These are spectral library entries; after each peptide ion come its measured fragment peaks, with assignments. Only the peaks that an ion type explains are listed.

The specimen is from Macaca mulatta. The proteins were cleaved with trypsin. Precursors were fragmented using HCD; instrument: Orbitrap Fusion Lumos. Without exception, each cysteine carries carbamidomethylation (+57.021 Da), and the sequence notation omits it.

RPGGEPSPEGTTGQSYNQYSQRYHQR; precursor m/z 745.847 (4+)
681.332; 100% (b7+)
907.919; 65% (y14++)
1037.482; 39% (y17++)
958.443; 36% (y15++)
815.877; 35% (y12++ isotope)
497.247; 32% (b5+)
815.381; 29% (y12++)
771.860; 24% (y11++)
907.439; 18% (b9+)
1101.990; 18% (y18++)
574.772; 17% (b12-H2O++)
879.411; 17% (y13++)
767.357; 17% (y19+++)
663.315; 16% (b7-H2O+)
653.337; 14% (a7+)
964.447; 14% (b10+)
1093.485; 13% (y18-NH3++)
899.420; 13% (y14-NH3++)
1150.529; 12% (y19++)
227.101; 12% (EP internal)
487.749; 12% (y7++)
741.591; 11% (precursor-NH3++++)
175.118; 9% (y1+)
569.289; 9% (y8++)
368.202; 9% (b4+)
Estimated probability: 0.99

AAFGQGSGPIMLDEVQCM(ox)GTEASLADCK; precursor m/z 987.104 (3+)
307.144; 100% (y2+)
1051.478; 73% (y10+)
493.209; 61% (y4+)
764.363; 59% (y7+)
886.447; 54% (b10+)
693.324; 51% (y6+)
1358.544; 48% (y12+)
893.405; 44% (y8+)
422.172; 42% (y3+)
606.296; 34% (y5+)
1017.487; 33% (b11+)
333.156; 29% (FGQ internal)
1130.560; 26% (b12+)
245.077; 24% (DE internal)
869.422; 22% (b10-NH3+)
475.230; 21% (b5+)
360.159; 19% (MLD internal)
1487.596; 19% (y13+ isotope)
994.454; 19% (y9+)
1469.574; 19% (y13-NH3+)
1374.636; 18% (b14+)
875.397; 17% (y8-H2O+)
676.302; 17% (b8+)
734.799; 17% (y13-H2O++)
1486.582; 16% (y13+)
347.173; 16% (b4+)
358.164; 14% (LDE internal)
229.118; 11% (LD internal)
Estimated probability: 0.99

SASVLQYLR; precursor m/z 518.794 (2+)
692.411; 100% (y5+)
878.512; 69% (y7+)
579.327; 49% (y4+)
131.081; 45% (a2+)
791.479; 27% (y6+)
159.076; 26% (b2+)
228.097; 24% (b3-H2O+)
159.112; 19% (SV-CO internal)
451.267; 18% (y3+)
246.108; 17% (b3+)
327.167; 17% (b4-H2O+)
175.118; 14% (y1+)
288.203; 9% (y2+)
187.107; 8% (SV internal)
136.075; 7% (Y immonium)
346.707; 6% (y5++)
242.149; 4% (LQ internal)
562.300; 4% (y4-NH3+)
317.182; 3% (a4+)
345.177; 3% (b4+)
675.380; 3% (y5-NH3+)
861.491; 2% (y7-NH3+)
101.070; 2% (Q immonium)
949.557; 2% (y8+)
271.177; 2% (y2-NH3+)
218.112; 2% (a3+)
440.256; 2% (b5-H2O+)
430.750; 2% (y7-H2O++)
169.097; 2% (SV-H2O internal)
434.238; 2% (y3-NH3+)
158.092; 2% (y1-NH3+)
860.497; 2% (y7-H2O+)
Estimated probability: 0.99